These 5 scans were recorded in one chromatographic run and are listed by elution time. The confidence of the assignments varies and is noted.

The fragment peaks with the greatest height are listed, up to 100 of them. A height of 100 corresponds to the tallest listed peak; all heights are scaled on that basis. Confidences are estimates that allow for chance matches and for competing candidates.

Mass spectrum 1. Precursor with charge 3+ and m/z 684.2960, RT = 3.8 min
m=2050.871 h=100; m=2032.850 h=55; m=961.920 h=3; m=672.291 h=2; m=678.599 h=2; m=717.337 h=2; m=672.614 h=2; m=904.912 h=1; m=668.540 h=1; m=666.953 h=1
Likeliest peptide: QDDADSDTKDDKPDKDDK
Conf.: 60%
Other contenders: something unlisted (40%)
Explained peaks: precursor = 2050.871, y17^2 = 961.920, y6 = 717.337

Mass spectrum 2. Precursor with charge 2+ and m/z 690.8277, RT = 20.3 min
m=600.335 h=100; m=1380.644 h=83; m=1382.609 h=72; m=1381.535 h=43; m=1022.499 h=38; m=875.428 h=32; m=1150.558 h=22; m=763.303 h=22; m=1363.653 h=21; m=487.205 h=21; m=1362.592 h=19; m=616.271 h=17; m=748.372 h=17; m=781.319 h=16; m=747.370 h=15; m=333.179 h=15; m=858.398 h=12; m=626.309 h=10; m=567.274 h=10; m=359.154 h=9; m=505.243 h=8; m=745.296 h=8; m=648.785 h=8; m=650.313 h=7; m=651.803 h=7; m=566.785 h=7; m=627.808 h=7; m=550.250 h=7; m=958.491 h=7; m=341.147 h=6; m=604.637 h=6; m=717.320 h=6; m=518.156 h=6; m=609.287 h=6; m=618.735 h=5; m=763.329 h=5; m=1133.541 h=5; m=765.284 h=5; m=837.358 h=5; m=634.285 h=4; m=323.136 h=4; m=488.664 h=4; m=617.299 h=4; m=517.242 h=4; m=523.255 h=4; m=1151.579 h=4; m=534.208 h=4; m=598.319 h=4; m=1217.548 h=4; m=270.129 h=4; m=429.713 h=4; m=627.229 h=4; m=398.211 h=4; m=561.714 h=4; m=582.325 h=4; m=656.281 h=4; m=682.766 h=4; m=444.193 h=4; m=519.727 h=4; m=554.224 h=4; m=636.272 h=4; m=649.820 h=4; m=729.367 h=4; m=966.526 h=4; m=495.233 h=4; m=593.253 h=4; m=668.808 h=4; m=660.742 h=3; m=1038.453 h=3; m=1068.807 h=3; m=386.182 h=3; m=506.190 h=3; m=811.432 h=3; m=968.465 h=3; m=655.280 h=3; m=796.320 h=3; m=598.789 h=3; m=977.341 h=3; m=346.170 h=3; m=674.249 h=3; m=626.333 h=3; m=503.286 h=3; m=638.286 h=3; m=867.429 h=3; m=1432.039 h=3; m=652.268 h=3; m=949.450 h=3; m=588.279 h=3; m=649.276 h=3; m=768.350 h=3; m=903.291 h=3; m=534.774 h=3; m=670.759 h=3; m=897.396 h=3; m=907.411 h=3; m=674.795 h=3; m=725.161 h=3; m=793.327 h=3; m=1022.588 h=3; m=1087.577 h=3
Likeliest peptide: ETQFQM(ox)PGLEGK
Conf.: 99%
Calculated mass: 1379.6391 Da | Error: +1.3 ppm | Matched intensity: 49%
Explained peaks: y6 = 600.335, precursor = 1380.644, y9 = 1022.499, y8 = 875.428, y10 = 1150.558, b6-18 = 763.303, b5-18 = 616.271, b6 = 781.319, y7 = 747.370, y3 = 333.179, y8-17 = 858.398, y11^2 = 626.309, y10-17^2 = 567.274, b3 = 359.154, int(TQFQ) = 505.243, y10-18^2 = 566.785, b3-18 = 341.147, b6-64 = 717.320, y10-17 = 1133.541, b5 = 634.285, y11-18^2 = 617.299, y6-18 = 582.325, y7-18 = 729.367, y8-64 = 811.432, y5 = 503.286

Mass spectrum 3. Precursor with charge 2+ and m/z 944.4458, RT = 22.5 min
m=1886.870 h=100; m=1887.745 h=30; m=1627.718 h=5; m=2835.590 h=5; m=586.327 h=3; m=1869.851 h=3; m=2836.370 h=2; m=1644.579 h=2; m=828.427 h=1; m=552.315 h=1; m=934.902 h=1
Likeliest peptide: FLHC(cam)SETGQFEPNPPK
Conf.: 60%
Other contenders: something unlisted (40%)
Explained peaks: y14 = 1627.718, y7 = 828.427, y5 = 552.315

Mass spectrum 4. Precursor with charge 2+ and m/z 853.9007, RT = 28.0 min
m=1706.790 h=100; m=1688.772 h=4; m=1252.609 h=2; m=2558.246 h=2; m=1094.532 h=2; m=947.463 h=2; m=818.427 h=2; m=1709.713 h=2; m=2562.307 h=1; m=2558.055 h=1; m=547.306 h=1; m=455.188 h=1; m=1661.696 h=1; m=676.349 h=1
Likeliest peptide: GPDGQSAFEAAETDAIK
Conf.: 90%
Calculated mass: 1705.7795 Da | Error: +4.3 ppm | Matched intensity: 91%
Explained peaks: precursor = 1706.790, y12 = 1252.609, y10 = 1094.532, y9 = 947.463, y8 = 818.427, y5 = 547.306, b5 = 455.188, y6 = 676.349

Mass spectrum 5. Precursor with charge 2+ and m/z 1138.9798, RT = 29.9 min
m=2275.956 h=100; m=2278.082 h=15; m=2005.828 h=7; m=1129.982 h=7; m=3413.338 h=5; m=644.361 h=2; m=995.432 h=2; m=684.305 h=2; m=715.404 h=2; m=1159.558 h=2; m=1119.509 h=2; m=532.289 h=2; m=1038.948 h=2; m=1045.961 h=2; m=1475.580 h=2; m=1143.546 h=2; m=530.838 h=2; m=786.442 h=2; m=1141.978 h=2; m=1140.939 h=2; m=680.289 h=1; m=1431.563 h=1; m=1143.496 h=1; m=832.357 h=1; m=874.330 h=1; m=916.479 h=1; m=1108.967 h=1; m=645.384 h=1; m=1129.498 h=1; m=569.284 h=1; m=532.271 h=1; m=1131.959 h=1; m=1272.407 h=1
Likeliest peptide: EAAPAEEEMDEC(cam)EAALASEPK
Conf.: 90%
Calculated mass: 2275.9461 Da | Error: -0.4 ppm | Matched intensity: 9%
Explained peaks: precursor-18^2 = 1129.982, y6 = 644.361, y7 = 715.404, y19^2 = 1038.948, y8 = 786.442, b7-18 = 680.289

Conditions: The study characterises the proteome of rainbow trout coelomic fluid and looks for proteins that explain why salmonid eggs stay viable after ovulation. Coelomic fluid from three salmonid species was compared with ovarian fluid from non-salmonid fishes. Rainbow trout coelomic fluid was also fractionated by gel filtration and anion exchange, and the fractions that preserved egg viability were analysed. Recorded for this sample: organism: Oncorhynchus mykiss. The protein sample was treated with trypsin for digestion. MS/MS acquired on timsTOF Pro.